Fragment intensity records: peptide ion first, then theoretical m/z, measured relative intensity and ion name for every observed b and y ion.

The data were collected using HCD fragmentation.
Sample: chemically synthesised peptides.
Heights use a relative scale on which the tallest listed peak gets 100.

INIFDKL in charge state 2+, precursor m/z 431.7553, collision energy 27
132.1019 [64] [y1]
228.1343 [100] [b2]
260.1969 [21] [y2]
341.2183 [9] [b3]
375.2238 [33] [y3]
522.2922 [68] [y4]
635.3763 [73] [y5]
731.4086 [15] [b6]
749.4192 [60] [y6]

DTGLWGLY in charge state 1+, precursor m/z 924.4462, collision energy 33
182.0812 [15] [y1]
217.0819 [19] [b2]
274.1034 [100] [b3]
295.1652 [41] [y2]
352.1867 [9] [y3]
387.1874 [96] [b4]
538.2660 [32] [y4]
573.2667 [65] [b5]
630.2882 [99] [b6]
743.3723 [33] [b7]

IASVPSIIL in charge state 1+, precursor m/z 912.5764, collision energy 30
132.1019 [1] [y1]
185.1284 [16] [b2]
245.1860 [9] [y2]
272.1605 [28] [b3]
358.2700 [4] [y3]
371.2289 [10] [b4]
542.3548 [100] [y5]
555.3137 [2] [b6]
641.4232 [5] [y6]
668.3978 [4] [b7]

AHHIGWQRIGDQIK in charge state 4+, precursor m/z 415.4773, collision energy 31
147.1128 [48] [y1]
173.5847 [6] [b3²⁺]
209.1033 [45] [b2]
230.1268 [1] [b4²⁺]
258.6375 [6] [b5²⁺]
260.1969 [13] [y2]
329.5071 [4] [b8³⁺]
346.1622 [100] [b3]
351.6772 [5] [b6²⁺]
381.8805 [1] [y9³⁺]
386.2090 [1] [b10³⁺]
388.2554 [8] [y3]
415.2481 [9] [y7²⁺]
424.5513 [10] [b11³⁺]
438.5823 [2] [y11³⁺]
459.2463 [8] [b4]
467.2375 [3] [b12³⁺]
479.2774 [41] [y8²⁺]
484.2686 [21] [y12³⁺]
493.7570 [4] [b8²⁺]
503.2824 [5] [y4]
516.2678 [10] [b5]
529.9550 [27] [y13³⁺]
550.2991 [2] [b9²⁺]
560.3038 [10] [y5]
572.3171 [33] [y9²⁺]
578.8098 [3] [b10²⁺]
600.8278 [88] [y10²⁺]
636.3232 [21] [b11²⁺]
657.3699 [20] [y11²⁺]
673.3879 [5] [y6]
700.3525 [10] [b12²⁺]
702.3470 [2] [b6]
725.8993 [7] [y12²⁺]
794.4288 [1] [y13²⁺]
829.4890 [3] [y7]
957.5476 [2] [y8]
1200.6484 [2] [y10]

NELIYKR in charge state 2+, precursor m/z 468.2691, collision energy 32
175.1190 [27] [y1]
244.0928 [57] [b2]
290.1843 [5] [y4²⁺]
303.2139 [8] [y2]
346.7263 [13] [y5²⁺]
357.1768 [27] [b3]
411.2476 [6] [y6²⁺]
466.2773 [69] [y3]
470.2609 [1] [b4]
579.3613 [93] [y4]
692.4454 [100] [y5]
821.4880 [12] [y6]

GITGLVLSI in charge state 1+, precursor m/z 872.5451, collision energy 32
132.1019 [2] [y1]
171.1128 [18] [b2]
219.1339 [23] [y2]
272.1605 [87] [b3]
329.1819 [85] [b4]
332.2180 [8] [y3]
431.2864 [4] [y4]
442.2660 [100] [b5]
541.3344 [73] [b6]
654.4185 [11] [b7]
741.4505 [5] [b8]